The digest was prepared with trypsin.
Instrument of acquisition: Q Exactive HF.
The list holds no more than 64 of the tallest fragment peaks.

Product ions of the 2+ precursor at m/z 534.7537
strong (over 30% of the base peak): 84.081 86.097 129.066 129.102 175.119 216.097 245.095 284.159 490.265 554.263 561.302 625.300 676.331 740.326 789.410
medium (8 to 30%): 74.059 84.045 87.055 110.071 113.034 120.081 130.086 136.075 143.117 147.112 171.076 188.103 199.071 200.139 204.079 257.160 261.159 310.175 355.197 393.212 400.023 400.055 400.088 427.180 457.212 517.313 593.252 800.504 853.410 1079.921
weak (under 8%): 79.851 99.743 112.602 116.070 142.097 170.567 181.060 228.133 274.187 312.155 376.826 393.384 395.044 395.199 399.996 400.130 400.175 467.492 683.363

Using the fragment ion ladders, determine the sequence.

For precursor m/z 534.7537 and charge 2+: neutral mass 1067.493 Da.

y fragments, read from the C-terminus, starting with one water and one proton (19.018):
y1 147.112: +128.094 = K
y2 310.175: +163.063 = Y
y3 457.212: +147.037 = M(+15.99)
y4 554.263: +97.051 = P
y5 625.300: +71.037 = A
y6 740.326: +115.026 = D
y7 853.410: +113.084 = L/I
The whole peptide (MH+) lies 215.09 above the last y ion, matching a gap that could be N + T, or Q + S

Putting the steps together: [gap 215.09]LDAPM[Oxidation]YK. This is not a full sequence. L is written for L/I.

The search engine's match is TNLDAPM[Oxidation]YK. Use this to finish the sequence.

215.09: TN, 215.091 by calculation
Calculated mass 1067.496 Da; observed 1067.493 Da.

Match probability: 99%
Identified fragments:
- a1, 74.059
- K-NH3 immonium, 84.081
- L/I immonium, 86.097
- N immonium, 87.055
- y1-H2O, 129.102
- y1-NH3, 130.086
- Y immonium, 136.075
- y1, 147.112
- a2, 188.103
- b2-NH3, 199.071
- b2, 216.097
- y2, 310.175
- b3-NH3, 312.155
- y3-CH4SO, 393.212
- b4-NH3, 427.180
- y3, 457.212
- y4-CH4SO, 490.265
- y4, 554.263
- y5-CH4SO, 561.302
- y5, 625.300
- y6-CH4SO, 676.331
- y6, 740.326
- y7-CH4SO, 789.410
- y7, 853.410